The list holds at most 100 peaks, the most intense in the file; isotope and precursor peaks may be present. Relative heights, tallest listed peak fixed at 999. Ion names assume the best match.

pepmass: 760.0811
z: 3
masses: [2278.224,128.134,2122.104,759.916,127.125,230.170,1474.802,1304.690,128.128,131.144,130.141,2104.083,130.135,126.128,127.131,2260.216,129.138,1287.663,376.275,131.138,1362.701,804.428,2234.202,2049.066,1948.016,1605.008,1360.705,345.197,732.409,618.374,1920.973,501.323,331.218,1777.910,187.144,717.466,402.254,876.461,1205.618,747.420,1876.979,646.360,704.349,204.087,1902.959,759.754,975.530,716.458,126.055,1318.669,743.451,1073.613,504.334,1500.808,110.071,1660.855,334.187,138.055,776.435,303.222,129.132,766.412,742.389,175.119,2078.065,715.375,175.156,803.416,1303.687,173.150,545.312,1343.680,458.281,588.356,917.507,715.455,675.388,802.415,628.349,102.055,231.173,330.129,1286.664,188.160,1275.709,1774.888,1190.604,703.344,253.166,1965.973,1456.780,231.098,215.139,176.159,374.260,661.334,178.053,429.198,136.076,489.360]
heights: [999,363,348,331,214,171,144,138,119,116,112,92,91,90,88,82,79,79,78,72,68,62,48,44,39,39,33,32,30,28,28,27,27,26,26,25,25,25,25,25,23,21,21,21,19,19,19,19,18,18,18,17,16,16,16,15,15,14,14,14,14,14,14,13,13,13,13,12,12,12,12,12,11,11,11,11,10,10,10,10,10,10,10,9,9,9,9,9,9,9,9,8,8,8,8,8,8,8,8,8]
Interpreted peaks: 376.275 -> y1, 504.334 -> y2, 618.374 -> y3, 747.420 -> y4, 876.461 -> y5, 975.530 -> y6, 1205.618 -> y8, 1474.802 -> y10, 1777.910 -> y13, 1876.979 -> y14, 1948.016 -> y15, 331.218 -> b1, 402.254 -> b2, 501.323 -> b3, 588.356 -> b4, 675.388 -> b5, 804.428 -> b6, 917.507 -> b7, 1073.613 -> b8, 766.412 -> b12++, 1660.855 -> b13, 1774.888 -> b14, 1902.959 -> b15, 303.222 -> a1, 374.260 -> a2, 776.435 -> a6, 2278.224 -> precursor, 102.055 -> immonium E, 230.170 -> tag ion, 126.128 -> reporter ion, 127.125 -> reporter ion, 127.131 -> reporter ion, 128.128 -> reporter ion, 128.134 -> reporter ion, 129.132 -> reporter ion, 129.138 -> reporter ion, 130.135 -> reporter ion, 130.141 -> reporter ion, 131.138 -> reporter ion, 131.144 -> reporter ion, 231.173 -> tag ion M+1
Leading candidate: [+229.1629]-TAVSSELRTEVEENQK[+229.1629]
Estimated probability: 0.99
Modifications: a TMT 6/10/11-plex tag on the N-terminus and a TMT 6/10/11-plex tag on K16 | Mass error: -0.1 ppm | Bond coverage: 14 of 15 | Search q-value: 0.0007 | From protein: UDP-glucose:glycoprotein glucosyltransferase 1 (UGGT1, Q9NYU2) | Protein positions: 363-378 | Organism: Homo sapiens

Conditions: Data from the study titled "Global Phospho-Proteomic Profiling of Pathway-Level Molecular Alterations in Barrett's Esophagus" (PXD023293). Source organism: Homo sapiens. Experimental condition: material: esophageal biopsy; multiplexed: Barrett's esophagus, paired adjacent normal and non-Barrett's control biopsies. Digestion of the proteins employed trypsin. The instrument used was Q Exactive HF-X. The software merged each recognised isotope cluster into one peak at charge 1.